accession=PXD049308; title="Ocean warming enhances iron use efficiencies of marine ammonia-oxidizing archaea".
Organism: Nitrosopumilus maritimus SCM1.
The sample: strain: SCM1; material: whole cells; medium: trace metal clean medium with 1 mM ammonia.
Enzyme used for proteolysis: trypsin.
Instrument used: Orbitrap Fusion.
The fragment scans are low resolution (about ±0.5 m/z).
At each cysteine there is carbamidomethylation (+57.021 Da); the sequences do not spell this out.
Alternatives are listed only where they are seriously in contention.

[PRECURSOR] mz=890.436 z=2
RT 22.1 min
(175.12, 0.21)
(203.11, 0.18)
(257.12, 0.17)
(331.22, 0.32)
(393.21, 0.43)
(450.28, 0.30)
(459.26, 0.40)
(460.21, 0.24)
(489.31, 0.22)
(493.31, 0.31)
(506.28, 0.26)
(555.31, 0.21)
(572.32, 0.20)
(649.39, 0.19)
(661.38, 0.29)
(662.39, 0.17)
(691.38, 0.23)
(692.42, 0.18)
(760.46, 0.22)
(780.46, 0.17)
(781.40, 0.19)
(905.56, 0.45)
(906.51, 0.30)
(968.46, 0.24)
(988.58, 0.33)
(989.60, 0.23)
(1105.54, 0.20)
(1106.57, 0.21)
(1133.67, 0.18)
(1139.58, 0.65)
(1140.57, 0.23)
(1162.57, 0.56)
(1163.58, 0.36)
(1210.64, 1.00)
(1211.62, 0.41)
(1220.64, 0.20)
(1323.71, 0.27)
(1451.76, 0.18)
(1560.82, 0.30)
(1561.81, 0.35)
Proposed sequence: TTSDENNITIQLTSDK
Reliability: highly likely
Mods: none
Calculated monoisotopic mass: 1778.8534 Da
Bond coverage: 4 of 15
Species: Nitrosopumilus maritimus
Precursor neutral mass: 1778.857 Da
Annotated peaks: {"a2": 175.12, "b2": 203.11, "y3-H2O": 331.22, "y4": 450.28, "a5": 506.28, "y6": 691.38, "y14-H2O++": 780.46, "y8": 905.56, "y8 13C": 906.51, "y14-NH3": 1560.82, "y14-NH3 13C": 1561.81}